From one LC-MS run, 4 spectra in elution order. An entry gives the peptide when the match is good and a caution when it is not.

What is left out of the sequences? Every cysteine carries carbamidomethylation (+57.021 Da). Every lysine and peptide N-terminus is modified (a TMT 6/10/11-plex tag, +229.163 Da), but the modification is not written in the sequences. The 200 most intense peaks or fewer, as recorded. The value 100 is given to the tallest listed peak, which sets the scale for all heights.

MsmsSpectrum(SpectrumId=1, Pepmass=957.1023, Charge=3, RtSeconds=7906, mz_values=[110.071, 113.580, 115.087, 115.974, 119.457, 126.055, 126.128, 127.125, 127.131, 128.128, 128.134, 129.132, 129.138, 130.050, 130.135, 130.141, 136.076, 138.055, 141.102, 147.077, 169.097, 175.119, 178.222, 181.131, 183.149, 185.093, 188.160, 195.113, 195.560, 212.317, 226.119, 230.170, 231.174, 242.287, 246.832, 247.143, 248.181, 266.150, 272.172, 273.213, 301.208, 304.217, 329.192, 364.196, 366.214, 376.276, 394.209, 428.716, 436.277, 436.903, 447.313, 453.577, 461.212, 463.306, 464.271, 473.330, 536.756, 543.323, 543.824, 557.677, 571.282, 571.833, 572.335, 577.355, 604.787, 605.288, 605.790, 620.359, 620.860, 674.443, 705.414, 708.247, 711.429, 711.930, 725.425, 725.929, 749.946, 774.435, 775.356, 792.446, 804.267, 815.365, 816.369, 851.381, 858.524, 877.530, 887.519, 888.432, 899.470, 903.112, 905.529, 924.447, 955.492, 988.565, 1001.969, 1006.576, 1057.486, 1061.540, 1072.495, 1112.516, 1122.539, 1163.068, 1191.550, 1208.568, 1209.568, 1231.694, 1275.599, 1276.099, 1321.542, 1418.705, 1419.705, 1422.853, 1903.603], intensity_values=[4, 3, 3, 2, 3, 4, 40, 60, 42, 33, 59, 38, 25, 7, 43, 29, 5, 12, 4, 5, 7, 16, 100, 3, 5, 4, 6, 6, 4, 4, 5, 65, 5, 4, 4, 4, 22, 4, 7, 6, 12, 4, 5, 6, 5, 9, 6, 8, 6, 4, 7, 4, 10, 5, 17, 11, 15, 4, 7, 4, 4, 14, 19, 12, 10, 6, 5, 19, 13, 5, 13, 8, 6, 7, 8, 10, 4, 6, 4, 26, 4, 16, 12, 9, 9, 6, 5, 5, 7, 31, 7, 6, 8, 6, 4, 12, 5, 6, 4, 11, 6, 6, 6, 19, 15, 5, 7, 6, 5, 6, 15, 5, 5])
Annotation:
126.13,reporter ion
127.13,reporter ion
127.13,reporter ion
128.13,reporter ion
128.13,reporter ion
129.13,reporter ion
129.14,reporter ion
130.14,reporter ion
130.14,reporter ion
136.08,immonium Y
175.12,y(1)
230.17,intact tag
231.17,intact tag isotope
272.17,y(2)
273.21,a(1)
301.21,b(1)
436.28,a(2)
464.27,b(2)
571.28,y(5)-CH4SO
577.36,b(3)
705.41,b(4)
774.44,b(5)-H2O
792.45,b(5)
877.53,a(6)
887.52,b(6)-H2O
905.53,b(6)
924.45,precursor-H3PO4 3+
988.57,b(7)-H2O
1006.58,b(7)
1072.50,y(9)-CH4SO
1231.69,b(9)
1321.54,y(11)-NH3
First choice: AYLQSITPQGY(ph)SDSEERESM(ox)PR
Match confidence: very weak
Next best: AYLQSITPQGYSDSEERES(ph)M(ox)PR (very weak); AYLQSITPQGYS(ph)DSEERESM(ox)PR (very weak); AYLQSITPQGYSDS(ph)EERESM(ox)PR (very weak)
Same sequence; the site is what is uncertain.
From protein: Zinc finger E-box-binding homeobox 2 (Zeb2, Q9R0G7)
Residues: 1111-1132

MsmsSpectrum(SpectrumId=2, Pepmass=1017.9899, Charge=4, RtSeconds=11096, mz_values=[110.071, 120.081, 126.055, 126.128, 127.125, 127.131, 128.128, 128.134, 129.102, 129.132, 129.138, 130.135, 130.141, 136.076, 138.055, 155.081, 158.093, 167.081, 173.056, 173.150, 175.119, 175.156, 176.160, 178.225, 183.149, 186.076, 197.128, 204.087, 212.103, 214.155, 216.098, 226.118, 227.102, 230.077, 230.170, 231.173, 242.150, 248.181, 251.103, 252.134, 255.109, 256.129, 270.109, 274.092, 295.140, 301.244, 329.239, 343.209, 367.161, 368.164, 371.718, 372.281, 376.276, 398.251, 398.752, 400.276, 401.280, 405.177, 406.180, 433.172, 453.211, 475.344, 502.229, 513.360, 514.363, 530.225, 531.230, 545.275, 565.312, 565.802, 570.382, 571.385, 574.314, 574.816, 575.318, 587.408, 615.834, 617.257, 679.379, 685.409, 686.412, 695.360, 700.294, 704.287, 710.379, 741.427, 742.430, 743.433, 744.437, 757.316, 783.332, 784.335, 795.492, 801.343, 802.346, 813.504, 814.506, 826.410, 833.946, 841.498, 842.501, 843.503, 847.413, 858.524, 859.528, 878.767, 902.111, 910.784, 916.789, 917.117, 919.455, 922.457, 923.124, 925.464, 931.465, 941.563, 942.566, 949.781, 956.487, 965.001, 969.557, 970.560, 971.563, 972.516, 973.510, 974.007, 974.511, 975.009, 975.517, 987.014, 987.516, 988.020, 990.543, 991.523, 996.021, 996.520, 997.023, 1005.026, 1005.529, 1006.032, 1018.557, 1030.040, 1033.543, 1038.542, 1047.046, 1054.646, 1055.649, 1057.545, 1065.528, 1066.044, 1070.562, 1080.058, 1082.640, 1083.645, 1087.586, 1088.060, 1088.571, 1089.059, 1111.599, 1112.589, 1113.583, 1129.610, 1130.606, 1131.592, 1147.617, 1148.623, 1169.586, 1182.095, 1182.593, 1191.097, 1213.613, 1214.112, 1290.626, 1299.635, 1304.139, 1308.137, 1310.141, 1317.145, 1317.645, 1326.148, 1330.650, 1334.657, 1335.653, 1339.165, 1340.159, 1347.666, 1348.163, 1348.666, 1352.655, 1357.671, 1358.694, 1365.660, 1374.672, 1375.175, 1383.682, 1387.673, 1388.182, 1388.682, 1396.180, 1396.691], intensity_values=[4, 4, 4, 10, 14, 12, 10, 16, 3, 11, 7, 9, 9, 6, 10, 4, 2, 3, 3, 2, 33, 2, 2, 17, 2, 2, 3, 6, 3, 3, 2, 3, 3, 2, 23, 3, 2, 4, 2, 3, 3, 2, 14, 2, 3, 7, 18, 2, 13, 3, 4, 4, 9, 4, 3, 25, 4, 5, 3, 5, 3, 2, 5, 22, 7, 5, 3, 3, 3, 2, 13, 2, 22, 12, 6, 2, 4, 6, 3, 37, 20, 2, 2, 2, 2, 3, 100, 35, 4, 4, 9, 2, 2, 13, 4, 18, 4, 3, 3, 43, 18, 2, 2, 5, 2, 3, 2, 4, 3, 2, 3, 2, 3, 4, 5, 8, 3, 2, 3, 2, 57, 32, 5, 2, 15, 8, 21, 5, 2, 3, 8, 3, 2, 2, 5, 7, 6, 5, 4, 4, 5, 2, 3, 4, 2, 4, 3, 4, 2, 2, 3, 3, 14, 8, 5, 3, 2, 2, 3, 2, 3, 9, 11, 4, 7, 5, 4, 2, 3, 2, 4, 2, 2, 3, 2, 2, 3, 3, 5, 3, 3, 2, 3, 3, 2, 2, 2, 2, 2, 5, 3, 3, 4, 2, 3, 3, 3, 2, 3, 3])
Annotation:
120.08,immonium F
126.13,reporter ion
127.13,reporter ion
127.13,reporter ion
128.13,reporter ion
128.13,reporter ion
129.13,reporter ion
129.14,reporter ion
130.14,reporter ion
130.14,reporter ion
136.08,immonium Y
155.08,PG internal
158.09,y(1)-NH3
173.06,GD internal
175.12,y(1)
212.10,PGG internal
214.16,QL-CO internal
216.10,GGT internal
230.08,GDG internal
230.17,intact tag
231.17,intact tag isotope
242.15,QL internal
251.10,YS internal
252.13,PPG internal
270.11,PGD internal
301.24,a(1)
329.24,b(1)
367.16,PPGD internal
368.16,PPGD internal isotope
372.28,a(2)
400.28,b(2)
401.28,b(2) isotope
433.17,PGDY internal
453.21,y(3)
513.36,b(3)
514.36,b(3) isotope
530.23,PPGDY internal
531.23,PPGDY internal isotope
565.31,y(10)-H2O 2+
565.80,y(10)-NH3 2+
570.38,b(4)
571.39,b(4) isotope
574.31,y(10) 2+
574.82,y(10) 2+ isotope
575.32,y(10) 2+ 2nd isotope
615.83,y(11)-H3PO4 2+
617.26,PPGDYS internal
679.38,y(5)
685.41,b(5)
686.41,b(5) isotope
742.43,b(6)
743.43,b(6) isotope
744.44,b(6) 2nd isotope
813.50,a(7)
814.51,a(7) isotope
841.50,b(7)
842.50,b(7) isotope
843.50,b(7) 2nd isotope
941.56,a(8)
942.57,a(8) isotope
969.56,b(8)
970.56,b(8) isotope
971.56,b(8) 2nd isotope
996.02,y(19)-H3PO4 2+
996.52,y(19)-H3PO4 2+ isotope
997.02,y(19)-H3PO4 2+ 2nd isotope
1033.54,y(9)-NH3
1054.65,a(9)
1055.65,a(9) isotope
1082.64,b(9)
1083.65,b(9) isotope
1129.61,y(10)-H2O
1130.61,y(10)-NH3
1147.62,y(10)
1148.62,y(10) isotope
First choice: VALGDGVQLPPGDYSTT(ph)PGGTLFSTT(ph)PGGTRIIYDR
Match confidence: very weak
Next best: VALGDGVQLPPGDYS(ph)TTPGGTLFSTT(ph)PGGTRIIYDR (very weak); VALGDGVQLPPGDY(ph)STTPGGTLFSTT(ph)PGGTRIIYDR (very weak); VALGDGVQLPPGDYST(ph)TPGGTLFSTT(ph)PGGTRIIYDR (very weak)
Same sequence; the site is what is uncertain.

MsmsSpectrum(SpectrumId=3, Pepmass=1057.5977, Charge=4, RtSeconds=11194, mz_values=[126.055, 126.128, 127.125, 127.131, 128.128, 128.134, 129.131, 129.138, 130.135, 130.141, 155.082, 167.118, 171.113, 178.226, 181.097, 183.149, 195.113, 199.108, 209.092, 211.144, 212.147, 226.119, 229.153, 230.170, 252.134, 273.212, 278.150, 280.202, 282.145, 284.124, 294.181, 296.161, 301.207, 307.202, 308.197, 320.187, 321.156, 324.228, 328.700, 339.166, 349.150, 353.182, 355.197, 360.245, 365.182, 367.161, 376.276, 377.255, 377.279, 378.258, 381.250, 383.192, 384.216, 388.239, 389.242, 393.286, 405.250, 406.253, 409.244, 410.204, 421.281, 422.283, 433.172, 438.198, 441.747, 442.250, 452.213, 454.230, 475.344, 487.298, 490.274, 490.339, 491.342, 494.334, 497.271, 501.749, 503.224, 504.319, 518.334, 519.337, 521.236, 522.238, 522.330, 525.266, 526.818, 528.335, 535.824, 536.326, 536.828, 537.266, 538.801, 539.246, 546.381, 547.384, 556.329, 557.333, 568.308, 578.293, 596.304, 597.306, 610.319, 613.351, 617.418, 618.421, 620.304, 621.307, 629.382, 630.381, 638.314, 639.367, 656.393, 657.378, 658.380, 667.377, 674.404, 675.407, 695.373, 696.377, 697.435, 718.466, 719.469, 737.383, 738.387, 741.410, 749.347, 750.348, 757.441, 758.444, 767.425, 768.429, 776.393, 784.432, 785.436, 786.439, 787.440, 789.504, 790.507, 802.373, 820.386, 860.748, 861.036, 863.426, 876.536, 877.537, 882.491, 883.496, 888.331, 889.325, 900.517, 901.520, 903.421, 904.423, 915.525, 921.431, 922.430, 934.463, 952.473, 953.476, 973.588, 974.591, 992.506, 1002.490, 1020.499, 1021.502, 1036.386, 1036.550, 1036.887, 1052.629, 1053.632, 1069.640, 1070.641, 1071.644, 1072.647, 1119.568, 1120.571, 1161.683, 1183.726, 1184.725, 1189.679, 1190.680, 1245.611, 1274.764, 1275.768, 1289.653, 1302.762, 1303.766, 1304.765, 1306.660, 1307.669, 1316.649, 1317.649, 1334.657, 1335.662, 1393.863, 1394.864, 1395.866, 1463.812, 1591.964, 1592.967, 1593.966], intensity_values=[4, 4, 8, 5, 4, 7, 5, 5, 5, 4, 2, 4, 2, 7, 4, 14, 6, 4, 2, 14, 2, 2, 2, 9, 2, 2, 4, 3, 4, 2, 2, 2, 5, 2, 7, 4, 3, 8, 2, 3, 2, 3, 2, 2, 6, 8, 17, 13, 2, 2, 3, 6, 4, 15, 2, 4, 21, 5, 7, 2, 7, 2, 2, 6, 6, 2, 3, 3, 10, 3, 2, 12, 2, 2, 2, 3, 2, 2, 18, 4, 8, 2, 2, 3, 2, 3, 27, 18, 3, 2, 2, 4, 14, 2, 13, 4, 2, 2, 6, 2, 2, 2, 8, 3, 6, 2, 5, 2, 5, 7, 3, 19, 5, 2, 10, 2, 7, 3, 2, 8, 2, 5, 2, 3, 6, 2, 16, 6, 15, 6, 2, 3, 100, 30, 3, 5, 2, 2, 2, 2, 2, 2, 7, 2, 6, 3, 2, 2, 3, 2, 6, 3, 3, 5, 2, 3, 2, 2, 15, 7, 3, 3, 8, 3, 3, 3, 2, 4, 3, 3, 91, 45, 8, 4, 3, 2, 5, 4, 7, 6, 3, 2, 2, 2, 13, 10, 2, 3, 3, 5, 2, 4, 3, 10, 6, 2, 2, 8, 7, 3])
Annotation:
126.13,reporter ion
127.13,reporter ion
127.13,reporter ion
128.13,reporter ion
128.13,reporter ion
129.13,reporter ion
129.14,reporter ion
130.14,reporter ion
130.14,reporter ion
155.08,PG internal
167.12,PP-CO internal
171.11,AV internal
181.10,TP-H2O internal
183.15,PL-CO internal
195.11,PP internal
199.11,TP internal
211.14,PL internal
212.15,PL internal isotope
226.12,QP internal
230.17,intact tag
252.13,PGP internal
273.21,a(1)
278.15,PTP-H2O internal
282.15,PPS internal
284.12,PDA internal
296.16,PTP internal
301.21,b(1)
308.20,PPL internal
324.23,PLL internal
353.18,TPGP internal
360.25,a(2)
367.16,PGPD internal
376.28,y(1)
377.28,y(1) isotope
383.19,PPST internal
388.24,b(2)
389.24,b(2) isotope
405.25,PPPL internal
406.25,PPPL internal isotope
409.24,PTPL internal
421.28,PPLL internal
422.28,PPLL internal isotope
438.20,PGPDA internal
454.23,PPSAT internal
475.34,y(2)
487.30,y(8) 2+
518.33,PPPLL internal
519.34,PPPLL internal isotope
522.33,PTPLL internal
525.27,PPSATA internal
526.82,y(9)-H2O 2+
528.34,a(4)
535.82,y(9) 2+
536.33,y(9) 2+ isotope
536.83,y(9) 2+ 2nd isotope
537.27,PPSTPG internal
539.25,PGPDAT internal
546.38,y(3)
547.38,y(3) isotope
556.33,b(4)
557.33,b(4) isotope
617.42,y(4)
618.42,y(4) isotope
629.38,a(5)
630.38,a(5) isotope
639.37,b(5)-H2O
657.38,b(5)
658.38,b(5) isotope
697.44,y(12) 2+
718.47,y(5)
719.47,y(5) isotope
757.44,a(6)
758.44,a(6) isotope
767.43,b(6)-H2O
768.43,b(6)-H2O isotope
785.44,b(6)
786.44,b(6) isotope
787.44,b(6) 2nd isotope
789.50,y(6)
790.51,y(6) isotope
876.54,y(7)
877.54,y(7) isotope
882.49,b(7)
883.50,b(7) isotope
973.59,y(8)
974.59,y(8) isotope
1052.63,y(9)-H2O
1053.63,y(9)-H2O isotope
1070.64,y(9)
1071.64,y(9) isotope
1072.65,y(9) 2nd isotope
1161.68,a(10)
1183.73,y(10)
1184.73,y(10) isotope
1189.68,b(10)
1190.68,b(10) isotope
1274.76,a(11)
1275.77,a(11) isotope
1302.76,b(11)
1303.77,b(11) isotope
1304.77,b(11) 2nd isotope
1393.86,y(12)
1394.86,y(12) isotope
1395.87,y(12) 2nd isotope
1591.96,y(14)
1592.97,y(14) isotope
1593.97,y(14) 2nd isotope
First choice: ASPATQPPPLLPPSTPGPDATVVGSAPTPLLPPSATAAVK
Match confidence: very strong
PTMs: only the fixed ones
Cleavages seen: 20 of 39
From protein: KH domain-containing, RNA-binding, signal transduction-associated protein 1 (Khdrbs1, Q60749)
Residues: 57-96

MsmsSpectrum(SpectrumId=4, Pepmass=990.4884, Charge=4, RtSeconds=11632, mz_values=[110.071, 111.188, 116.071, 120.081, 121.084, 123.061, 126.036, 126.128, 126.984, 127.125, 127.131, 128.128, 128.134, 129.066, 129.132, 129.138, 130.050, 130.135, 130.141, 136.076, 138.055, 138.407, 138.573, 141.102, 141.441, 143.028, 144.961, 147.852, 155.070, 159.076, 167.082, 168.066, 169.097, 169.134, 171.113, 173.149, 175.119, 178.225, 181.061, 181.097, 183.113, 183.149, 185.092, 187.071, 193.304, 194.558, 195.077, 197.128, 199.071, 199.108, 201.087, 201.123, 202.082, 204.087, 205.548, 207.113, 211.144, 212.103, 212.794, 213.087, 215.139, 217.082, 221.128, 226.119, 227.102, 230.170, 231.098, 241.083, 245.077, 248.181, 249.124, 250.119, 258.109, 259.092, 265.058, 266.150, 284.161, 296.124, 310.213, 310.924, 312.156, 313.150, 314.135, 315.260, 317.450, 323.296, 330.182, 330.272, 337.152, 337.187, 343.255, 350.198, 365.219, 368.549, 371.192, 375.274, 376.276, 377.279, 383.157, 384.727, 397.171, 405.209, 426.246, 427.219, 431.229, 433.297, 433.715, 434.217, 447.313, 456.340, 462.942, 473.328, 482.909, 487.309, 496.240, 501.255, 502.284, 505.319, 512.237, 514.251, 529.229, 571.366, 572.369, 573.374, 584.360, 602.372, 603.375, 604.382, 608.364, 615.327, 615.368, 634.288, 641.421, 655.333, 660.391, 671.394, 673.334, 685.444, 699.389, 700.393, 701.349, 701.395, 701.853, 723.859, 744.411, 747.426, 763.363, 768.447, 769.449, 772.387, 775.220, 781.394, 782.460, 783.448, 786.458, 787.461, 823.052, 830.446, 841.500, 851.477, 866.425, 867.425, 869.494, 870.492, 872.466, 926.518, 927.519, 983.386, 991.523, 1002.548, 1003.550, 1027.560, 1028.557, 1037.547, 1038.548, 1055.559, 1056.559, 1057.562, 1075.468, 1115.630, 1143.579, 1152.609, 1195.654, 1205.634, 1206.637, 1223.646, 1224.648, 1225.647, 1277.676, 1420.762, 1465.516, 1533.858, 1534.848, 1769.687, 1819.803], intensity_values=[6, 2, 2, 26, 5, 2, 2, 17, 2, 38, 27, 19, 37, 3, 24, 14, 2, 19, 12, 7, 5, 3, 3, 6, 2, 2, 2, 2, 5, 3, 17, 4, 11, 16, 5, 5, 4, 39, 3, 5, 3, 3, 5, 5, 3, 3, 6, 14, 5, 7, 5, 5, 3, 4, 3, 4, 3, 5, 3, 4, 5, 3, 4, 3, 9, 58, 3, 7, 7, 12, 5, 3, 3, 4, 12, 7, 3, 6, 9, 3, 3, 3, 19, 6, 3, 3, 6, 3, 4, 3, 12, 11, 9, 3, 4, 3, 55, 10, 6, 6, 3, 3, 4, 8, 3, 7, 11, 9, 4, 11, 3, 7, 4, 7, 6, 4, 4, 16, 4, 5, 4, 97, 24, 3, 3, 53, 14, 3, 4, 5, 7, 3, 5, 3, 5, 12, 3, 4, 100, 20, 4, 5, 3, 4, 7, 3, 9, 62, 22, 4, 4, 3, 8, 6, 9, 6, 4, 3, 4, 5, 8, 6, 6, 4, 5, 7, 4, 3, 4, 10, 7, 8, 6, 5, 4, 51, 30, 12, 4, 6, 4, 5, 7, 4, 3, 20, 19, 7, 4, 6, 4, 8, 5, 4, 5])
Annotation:
120.08,immonium F
121.08,immonium F isotope
126.13,reporter ion
127.13,reporter ion
127.13,reporter ion
128.13,reporter ion
128.13,reporter ion
129.13,reporter ion
129.14,reporter ion
130.14,reporter ion
130.14,reporter ion
141.10,PA-CO internal
159.08,GE-CO internal
169.10,PA internal
169.13,PV-CO internal
171.11,PT-CO internal
181.10,PT-H2O internal
183.11,LS-H2O internal
185.09,DP-CO internal
187.07,GE internal
197.13,PV internal
199.07,TD-H2O internal
199.11,PT internal
201.12,LS internal
202.08,NS internal
212.10,PN internal
213.09,DP internal
217.08,TD internal
221.13,TF-CO internal
227.10,EP internal
230.17,intact tag
249.12,TF internal
265.06,S(ph)P internal
266.15,PAP internal
296.12,PTD-H2O internal
310.21,PVL internal
314.14,PTD internal
315.26,a(1)
343.26,b(1)
365.22,PAPV internal
376.28,y(1)
377.28,y(1) isotope
384.73,y(5)-H3PO4 2+
427.22,PTDL internal
433.72,y(5) 2+
434.22,y(5) 2+ isotope
456.34,b(2)
487.31,y(2)-H2O
505.32,y(2)
512.24,PTPTD internal
514.25,PTDLS internal
571.37,b(3)
572.37,b(3) isotope
573.37,b(3) 2nd isotope
584.36,y(3)-H2O
602.37,y(3)
603.38,y(3) isotope
604.38,y(3) 2nd isotope
671.39,y(4)-H3PO4
768.45,y(5)-H3PO4
769.45,y(5)-H3PO4 isotope
782.46,b(5)
841.50,a(6)
851.48,b(6)-H2O
866.43,y(5)
867.43,y(5) isotope
869.49,b(6)
870.49,b(6) isotope
926.52,b(7)
927.52,b(7) isotope
1002.55,y(7)-H3PO4
1003.55,y(7)-H3PO4 isotope
1027.56,a(8)
1028.56,a(8) isotope
1037.55,b(8)-H2O
1038.55,b(8)-H2O isotope
1055.56,b(8)
1056.56,b(8) isotope
1057.56,b(8) 2nd isotope
1115.63,y(8)-H3PO4
1152.61,b(9)
1195.65,a(10)
1205.63,b(10)-H2O
1206.64,b(10)-H2O isotope
1223.65,b(10)
1224.65,b(10) isotope
1225.65,b(10) 2nd isotope
First choice: ILDPNSGEPAPVLSS(ph)PTPTDLSTFLSFPS(ph)PEK
Match confidence: very weak
Next best: ILDPNSGEPAPVLSSPT(ph)PTDLSTFLSFPS(ph)PEK (very weak); ILDPNSGEPAPVLSSPTPTDLS(ph)TFLSFPS(ph)PEK (very weak); ILDPNSGEPAPVLSSPTPTDLST(ph)FLSFPS(ph)PEK (very weak)
Same sequence; the site is what is uncertain.
From protein: Ran GTPase-activating protein 1 (Rangap1, P46061)
Residues: 416-447

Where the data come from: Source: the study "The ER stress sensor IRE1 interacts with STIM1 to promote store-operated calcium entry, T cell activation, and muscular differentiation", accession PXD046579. The biological material was derived from Mus musculus. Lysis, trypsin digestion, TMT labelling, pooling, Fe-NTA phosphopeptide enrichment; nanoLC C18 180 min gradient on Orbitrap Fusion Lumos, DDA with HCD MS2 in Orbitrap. The sample: strain: mouse embryonic fibroblasts; material: cells; medium: 25 mM glucose medium; extract: Fe-NTA phosphopeptide enrichment; mixed genotypes: IRE1 knockout and IRE1 knockout with IRE1-HA re-expression. Digestion: trypsin. Acquired on Orbitrap Fusion Lumos with HCD.